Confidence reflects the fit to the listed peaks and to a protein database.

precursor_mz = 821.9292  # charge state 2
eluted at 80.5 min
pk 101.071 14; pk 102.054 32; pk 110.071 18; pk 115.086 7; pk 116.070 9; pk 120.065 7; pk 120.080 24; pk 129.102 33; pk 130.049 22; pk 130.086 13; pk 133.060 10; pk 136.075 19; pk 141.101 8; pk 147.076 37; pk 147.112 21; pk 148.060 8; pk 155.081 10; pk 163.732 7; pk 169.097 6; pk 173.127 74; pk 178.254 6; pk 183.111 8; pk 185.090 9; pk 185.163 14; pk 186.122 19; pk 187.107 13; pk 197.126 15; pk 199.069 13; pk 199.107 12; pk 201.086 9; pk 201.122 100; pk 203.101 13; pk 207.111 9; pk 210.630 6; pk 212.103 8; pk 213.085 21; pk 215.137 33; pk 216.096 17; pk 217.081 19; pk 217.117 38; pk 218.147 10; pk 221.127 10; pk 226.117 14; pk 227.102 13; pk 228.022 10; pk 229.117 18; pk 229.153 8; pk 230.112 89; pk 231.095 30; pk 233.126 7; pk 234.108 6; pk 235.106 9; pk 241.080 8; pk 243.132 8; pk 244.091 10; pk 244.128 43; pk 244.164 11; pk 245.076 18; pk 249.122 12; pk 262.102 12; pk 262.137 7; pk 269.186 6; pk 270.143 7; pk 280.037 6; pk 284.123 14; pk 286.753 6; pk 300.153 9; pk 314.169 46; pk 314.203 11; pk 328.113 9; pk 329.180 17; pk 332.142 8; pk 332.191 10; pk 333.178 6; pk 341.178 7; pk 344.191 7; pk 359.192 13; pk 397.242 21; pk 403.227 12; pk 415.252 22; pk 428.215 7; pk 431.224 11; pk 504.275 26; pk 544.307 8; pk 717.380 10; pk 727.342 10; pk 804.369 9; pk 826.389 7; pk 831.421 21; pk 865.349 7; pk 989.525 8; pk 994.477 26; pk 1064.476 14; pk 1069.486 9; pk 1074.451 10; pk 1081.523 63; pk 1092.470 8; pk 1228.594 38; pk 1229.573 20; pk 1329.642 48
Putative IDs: {"SLITFSYNNVTANAK": "99%"}
Calculated mass: 1641.8362 Da | Bonds covered: 12 of 14 | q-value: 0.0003 | Protein: HPr family phosphocarrier protein (GXM18_26135, A0ABX6JIY6) | Protein positions: 31-45 | Measured neutral mass: 1641.844 Da | Order not shown by the fragments: S1-L2, N9-V10
Interpreted peaks:
147.112: y1 +K
218.147: y2 +A
332.191: y3 +N
403.227: y4 +A
504.275: y5 +T
717.380: y7 +NV
359.192: y7++
831.421: y8 +N
994.477: y9 +Y
1081.523: y10 +S
1228.594: y11 +F
1329.642: y12 +T
201.122: b2 +SL
314.203: b3 +I
415.252: b4 +T
129.102: y1-H2O
130.086: y1-NH3
1064.476: y10-NH3
183.111: b2-H2O
397.242: b4-H2O
544.307: b5-H2O
173.127: a2
120.080: Imm-F
136.075: Imm-Y

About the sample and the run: The sample comes from Blautia producta ATCC 27340 = DSM 2950. Conditions of this sample: strain: DSM 2950; genome: CP039126; material: cells; time: exponential phase; medium: YCFA; extract: low-molecular-weight fraction, basic depletion (ACN/TEAB). enzyme=trypsin. Precursors were fragmented using HCD.